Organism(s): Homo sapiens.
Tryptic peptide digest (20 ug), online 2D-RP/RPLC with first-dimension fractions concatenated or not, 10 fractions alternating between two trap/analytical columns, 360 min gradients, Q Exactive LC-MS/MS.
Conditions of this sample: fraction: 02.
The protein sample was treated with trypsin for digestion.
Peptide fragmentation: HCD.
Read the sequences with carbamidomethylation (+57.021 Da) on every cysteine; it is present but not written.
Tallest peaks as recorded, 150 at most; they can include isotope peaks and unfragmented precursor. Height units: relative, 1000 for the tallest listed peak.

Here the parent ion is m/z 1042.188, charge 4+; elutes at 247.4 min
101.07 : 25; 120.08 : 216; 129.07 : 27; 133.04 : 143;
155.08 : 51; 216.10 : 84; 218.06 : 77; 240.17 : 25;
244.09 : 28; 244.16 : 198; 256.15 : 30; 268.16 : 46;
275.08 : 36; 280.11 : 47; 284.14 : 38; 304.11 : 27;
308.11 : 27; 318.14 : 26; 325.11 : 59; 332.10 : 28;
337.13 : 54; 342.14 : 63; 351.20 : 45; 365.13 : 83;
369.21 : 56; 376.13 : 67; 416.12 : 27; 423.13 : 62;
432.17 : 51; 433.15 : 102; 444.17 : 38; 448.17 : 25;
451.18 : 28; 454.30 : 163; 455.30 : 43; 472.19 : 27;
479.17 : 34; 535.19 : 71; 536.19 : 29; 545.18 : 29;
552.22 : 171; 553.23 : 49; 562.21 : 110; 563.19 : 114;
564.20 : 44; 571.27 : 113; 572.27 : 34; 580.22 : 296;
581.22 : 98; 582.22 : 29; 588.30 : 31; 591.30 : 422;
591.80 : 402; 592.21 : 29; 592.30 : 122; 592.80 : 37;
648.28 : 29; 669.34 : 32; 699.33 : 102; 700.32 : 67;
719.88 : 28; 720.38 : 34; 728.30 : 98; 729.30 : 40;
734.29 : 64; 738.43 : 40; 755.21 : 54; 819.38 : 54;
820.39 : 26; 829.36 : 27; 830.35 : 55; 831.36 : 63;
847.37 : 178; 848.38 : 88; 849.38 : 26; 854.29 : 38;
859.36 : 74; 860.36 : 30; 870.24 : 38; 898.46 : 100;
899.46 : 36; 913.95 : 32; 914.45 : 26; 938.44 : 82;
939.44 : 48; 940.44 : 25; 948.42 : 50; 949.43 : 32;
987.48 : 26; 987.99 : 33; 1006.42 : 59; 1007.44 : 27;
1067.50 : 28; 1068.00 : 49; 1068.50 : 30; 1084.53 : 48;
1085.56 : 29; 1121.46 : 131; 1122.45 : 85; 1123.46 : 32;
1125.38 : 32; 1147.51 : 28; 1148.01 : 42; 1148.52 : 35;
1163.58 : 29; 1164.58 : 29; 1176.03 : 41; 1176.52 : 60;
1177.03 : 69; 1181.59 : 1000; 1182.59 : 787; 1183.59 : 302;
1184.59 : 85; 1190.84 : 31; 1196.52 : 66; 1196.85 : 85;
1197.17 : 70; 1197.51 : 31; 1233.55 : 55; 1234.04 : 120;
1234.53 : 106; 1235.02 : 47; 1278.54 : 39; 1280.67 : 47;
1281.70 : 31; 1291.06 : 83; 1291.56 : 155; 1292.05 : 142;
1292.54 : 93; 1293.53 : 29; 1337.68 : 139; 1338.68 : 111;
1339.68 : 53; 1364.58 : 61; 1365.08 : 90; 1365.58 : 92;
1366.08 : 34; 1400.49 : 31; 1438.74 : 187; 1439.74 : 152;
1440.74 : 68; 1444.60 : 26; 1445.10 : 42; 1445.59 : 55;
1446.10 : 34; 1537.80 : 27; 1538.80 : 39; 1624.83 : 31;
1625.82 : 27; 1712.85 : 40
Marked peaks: y2 244.16, y4 454.30, y6 738.43, y7 898.46, y8 1084.53, y9 1181.59, y9++ 591.30, y10 1280.67, y11 1337.68, y11++ 669.34, y12 1438.74, y12++ 719.88, y13 1537.80, y14 1624.83, y16++ 913.95, y17++ 987.48, y18++ 1067.50, y19++ 1147.51, y20++ 1176.03, y21++ 1233.55, y22++ 1291.06, y23++ 1364.58, y24++ 1444.60, b2 216.10, b3 376.13, b4 433.15, b5 580.22, b7 734.29, b8 847.37, b9 948.42, b12 1278.54, b4-NH3 416.12, b5-H2O 562.21, b5-NH3 563.19, b8-H2O 829.36, b8-NH3 830.35, a5 552.22, a8 819.38, internal PG 155.08, internal CG 218.06, internal DQ 244.09, internal PW-CO 256.15, internal PGI 268.16, internal NC 275.08, internal CF-CO 280.11, internal PW 284.14, internal TSD 304.11, internal CF 308.11, internal CGF 365.13, internal PGIT 369.21, internal CFD 423.13, internal TSDQ 432.17, internal NCGF 479.17, internal PGITSD 571.27, internal PWCFH 728.30, imm(Q) 101.07, imm(F) 120.08, imm(C(cam)) 133.04, y4 M+1 455.30, b5-NH3 M+1 564.20, internal PGITSD M+1 572.27, b5 M+1 581.22, b5 M+2 582.22, y9++ M+1 591.80, y9++ M+2 592.30, y9++ M+3 592.80, y12++ M+1 720.38, internal PWCFH M+1 729.30, a8 M+1 820.39, b8 M+1 848.38, b8 M+2 849.38, y7 M+1 899.46, y16++ M+1 914.45, b9 M+1 949.43, y18++ M+1 1068.00, y18++ M+2 1068.50, y19++ M+1 1148.01, y19++ M+2 1148.52, y20++ M+1 1176.52, y20++ M+2 1177.03, y9 M+1 1182.59, y9 M+2 1183.59, y9 M+3 1184.59, y21++ M+1 1234.04, y21++ M+2 1234.53, y22++ M+1 1291.56, y22++ M+2 1292.05, y22++ M+3 1292.54, y11 M+1 1338.68, y11 M+2 1339.68, y23++ M+1 1365.08, y23++ M+2 1365.58, y23++ M+3 1366.08, y12 M+1 1439.74, y12 M+2 1440.74, y24++ M+1 1445.10, y24++ M+2 1445.59, y24++ M+3 1446.10, y13 M+1 1538.80
Top hit: TNCGFPGITSDQCFDN(+0.98)GCCFDSSVTGVPWCFHPLPK 99%
Modified residues: deamidation on N16; Theoretical neutral mass: 4164.7209 Da; Share of listed intensity explained: 81%; Protein match: Trefoil factor 2 (TFF2, Q03403); Observed mass: 4164.723 Da